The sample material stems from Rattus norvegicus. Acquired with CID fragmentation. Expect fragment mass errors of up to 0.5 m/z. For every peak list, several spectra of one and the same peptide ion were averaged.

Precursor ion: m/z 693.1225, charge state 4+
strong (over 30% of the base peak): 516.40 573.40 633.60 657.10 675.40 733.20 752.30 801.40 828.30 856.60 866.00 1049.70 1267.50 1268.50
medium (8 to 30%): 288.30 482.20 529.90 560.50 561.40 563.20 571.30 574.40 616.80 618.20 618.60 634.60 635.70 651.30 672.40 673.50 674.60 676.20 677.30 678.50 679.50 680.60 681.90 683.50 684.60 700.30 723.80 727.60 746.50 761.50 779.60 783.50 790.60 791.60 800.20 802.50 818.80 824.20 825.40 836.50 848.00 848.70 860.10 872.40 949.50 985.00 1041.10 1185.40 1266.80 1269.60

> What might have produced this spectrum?
QRGPDEEHLGILGPVIWAEVGDIIR - very high, 99%

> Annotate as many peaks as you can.
866.00 = b24^3 | 856.60 = b16^2 | 733.20 = b20^3 | 573.40 = y5 | 828.30 = b23^3 | 752.30 = b21^3 | 657.10 = b18^3 | 1049.70 = b19^2 | 633.60 = b17^3 | 516.40 = y4 | 801.40 = y7 | 800.20 = b15^2 | 672.40 = y6 | 683.50 = b6 | 949.50 = b8 | 574.40 = y5+i | 872.40 = y8 | 529.90 = y9^2 | 802.50 = y7+i | 985.00 = b18^2 | 288.30 = y2 | 1185.40 = b22^2 | 616.80 = b11^2 | 783.50 = y7-H2O | 560.50 = b10^2